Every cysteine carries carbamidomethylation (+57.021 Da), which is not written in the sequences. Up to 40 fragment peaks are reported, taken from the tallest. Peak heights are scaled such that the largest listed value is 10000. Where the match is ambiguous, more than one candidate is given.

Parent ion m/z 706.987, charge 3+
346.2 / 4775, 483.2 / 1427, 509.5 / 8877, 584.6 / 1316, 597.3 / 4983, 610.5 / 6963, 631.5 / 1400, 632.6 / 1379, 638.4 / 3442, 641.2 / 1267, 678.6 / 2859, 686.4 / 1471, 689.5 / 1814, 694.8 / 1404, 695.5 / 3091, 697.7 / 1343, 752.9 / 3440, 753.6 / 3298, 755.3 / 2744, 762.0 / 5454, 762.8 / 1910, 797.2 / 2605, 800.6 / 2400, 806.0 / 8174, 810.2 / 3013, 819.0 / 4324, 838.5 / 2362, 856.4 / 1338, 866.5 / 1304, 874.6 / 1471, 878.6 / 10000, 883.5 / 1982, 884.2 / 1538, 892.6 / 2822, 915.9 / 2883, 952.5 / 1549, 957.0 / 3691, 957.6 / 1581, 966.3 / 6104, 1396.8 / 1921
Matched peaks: 878.6 b15-H2O(2+), 509.5 y4, 806.0 b14(2+), 610.5 y5, 966.3 y16(2+), 762.0 y13(2+), 597.3 b5, 346.2 y3, 819.0 y14(2+), 915.9 b16(2+), 892.6 y15(2+), 755.3 b13(2+), 797.2 b14-H2O(2+), 838.5 y7, 883.5 y15-H2O(2+), 1396.8 b12, 952.5 b8, 483.2 b4, 584.6 y10(2+)
Top hit: GMFFNPEESELDLTYGNR, near certain
Modifications: none
Chemical formula: C93H135N23O32S
Cleavages seen: 11 of 17
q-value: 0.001
Source protein: Glucose-6-phosphate 1-dehydrogenase (G6PD, P11413)
Species: Homo sapiens
Observed mass: 2117.939 Da
Cleavage: one end was not made by the enzyme

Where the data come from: The sample was obtained from Homo sapiens. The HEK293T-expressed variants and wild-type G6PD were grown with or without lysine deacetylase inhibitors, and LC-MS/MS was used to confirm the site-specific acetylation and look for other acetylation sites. The sample: genotype: G6PD site-specific acetyl-lysine K89; extract: in-gel trypsin digest of G6PD band. The peptides come from proteins digested with trypsin. The mass spectrometer used was LTQ Orbitrap, with CID as the fragmentation method. Fragment tolerance: 0.5 m/z.